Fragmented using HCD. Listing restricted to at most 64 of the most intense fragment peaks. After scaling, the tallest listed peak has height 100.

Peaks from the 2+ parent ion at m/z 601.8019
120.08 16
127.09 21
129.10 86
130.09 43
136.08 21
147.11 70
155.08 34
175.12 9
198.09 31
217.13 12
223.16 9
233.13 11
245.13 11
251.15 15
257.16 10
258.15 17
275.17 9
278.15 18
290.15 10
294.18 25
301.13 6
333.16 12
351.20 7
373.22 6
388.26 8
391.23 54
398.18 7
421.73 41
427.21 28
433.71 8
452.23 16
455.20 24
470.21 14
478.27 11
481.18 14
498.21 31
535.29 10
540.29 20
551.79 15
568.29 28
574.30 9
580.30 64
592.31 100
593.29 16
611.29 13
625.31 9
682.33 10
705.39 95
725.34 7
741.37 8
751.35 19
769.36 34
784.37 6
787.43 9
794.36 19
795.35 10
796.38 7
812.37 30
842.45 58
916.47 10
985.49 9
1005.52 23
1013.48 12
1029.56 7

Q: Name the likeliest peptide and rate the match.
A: (carb)-GPYHIGGSPFK [very strong, 99%]

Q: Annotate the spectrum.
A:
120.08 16 imm F
127.09 21 ?
129.10 86 y1-H2O
130.09 43 y1-NH3
136.08 21 imm Y
147.11 70 y1
155.08 34 ?
175.12 9 ?
198.09 31 b2
217.13 12 int. PF-CO
223.16 9 int. HI-CO
233.13 11 ?
245.13 11 int. PF
251.15 15 int. HI
257.16 10 ?
258.15 17 ?
275.17 9 ?
278.15 18 ?
290.15 10 ?
294.18 25 y2
301.13 6 int. YH
333.16 12 a3
351.20 7 ?
373.22 6 y3-H2O
388.26 8 ?
391.23 54 y3
398.18 7 int. PYH
421.73 41 y8++
427.21 28 ?
433.71 8 ?
452.23 16 ?
455.20 24 ?
470.21 14 a4
478.27 11 y4
481.18 14 ?
498.21 31 b4
535.29 10 y5
540.29 20 ?
551.79 15 y10++
568.29 28 int. PYHIG
574.30 9 y6-H2O
580.30 64 ?
592.31 100 y6
593.29 16 precursor-NH3++
611.29 13 b5
625.31 9 int. PYHIGG
682.33 10 ?
705.39 95 y7
725.34 7 b7
741.37 8 ?
751.35 19 ?
769.36 34 ?
784.37 6 a8
787.43 9 ?
794.36 19 b8-H2O
795.35 10 ?
796.38 7 ?
812.37 30 b8
842.45 58 y8
916.47 10 ?
985.49 9 ?
1005.52 23 y9
1013.48 12 ?
1029.56 7 ?

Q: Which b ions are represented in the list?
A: b2, b4, b5, b7 and b8.

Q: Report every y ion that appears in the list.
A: y1, y2, y3, y4, y5, y6, y7, y8, y9 and y10.